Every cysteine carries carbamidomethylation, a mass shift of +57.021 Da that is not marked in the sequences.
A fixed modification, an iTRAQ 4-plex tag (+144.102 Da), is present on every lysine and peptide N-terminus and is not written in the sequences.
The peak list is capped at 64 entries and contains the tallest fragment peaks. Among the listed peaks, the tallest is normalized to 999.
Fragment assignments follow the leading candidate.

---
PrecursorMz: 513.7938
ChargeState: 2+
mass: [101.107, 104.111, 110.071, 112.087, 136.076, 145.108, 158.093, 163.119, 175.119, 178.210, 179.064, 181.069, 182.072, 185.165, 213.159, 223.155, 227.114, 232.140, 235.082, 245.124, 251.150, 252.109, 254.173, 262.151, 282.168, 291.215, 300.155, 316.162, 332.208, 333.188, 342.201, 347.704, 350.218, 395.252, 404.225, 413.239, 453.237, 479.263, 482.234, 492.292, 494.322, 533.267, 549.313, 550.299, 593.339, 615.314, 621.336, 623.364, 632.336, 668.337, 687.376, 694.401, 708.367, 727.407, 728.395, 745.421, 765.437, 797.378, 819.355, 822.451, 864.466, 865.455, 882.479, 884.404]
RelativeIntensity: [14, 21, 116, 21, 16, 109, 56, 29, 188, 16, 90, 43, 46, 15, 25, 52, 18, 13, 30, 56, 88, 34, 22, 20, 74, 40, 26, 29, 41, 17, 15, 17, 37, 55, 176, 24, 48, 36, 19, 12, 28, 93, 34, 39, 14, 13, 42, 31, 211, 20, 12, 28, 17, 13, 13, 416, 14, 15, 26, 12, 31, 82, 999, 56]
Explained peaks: 175.119 (y1 +R); 262.151 (y2 +S); 333.188 (y3 +A); 404.225 (y4 +A); 533.267 (y5 +E); 632.336 (y6 +V); 745.421 (y7 +L); 282.168 (b1 +H); 395.252 (b2 +L); 494.322 (b3 +V); 623.364 (b4 +E); 694.401 (b5 +A); 347.704 (b5²⁺); 765.437 (b6 +A); 158.093 (y1-NH3); 245.124 (y2-NH3); 316.162 (y3-NH3); 615.314 (y6-NH3); 727.407 (y7-H2O); 728.395 (y7-NH3); 254.173 (a1); 185.165 (int(LV-CO)); 213.159 (int(LV)); 300.155 (int(VEA)); 342.201 (int(LVE)); 413.239 (int(LVEA)); 110.071 (Imm-H); 112.087 (Imm-R-NH3); 145.108 (tag ion)
Sequence: HLVEAASR
Match confidence: high
Modifications: only the fixed ones
Calculated mass: 1025.5740 Da
Error: -0.9 ppm
Explained intensity: 47%
Bonds covered: 7 of 7
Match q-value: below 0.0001
Source protein: Sec1 family domain-containing protein 2 (Scfd2, Q8BTY8)
Measured neutral mass: 1025.573 Da

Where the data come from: In terms of species, the sample is from Mus musculus. Sample details: material: sperm; itraq mix: Cmtm4 knockout and wild type. The digestion used trypsin. Data acquired on Q Exactive.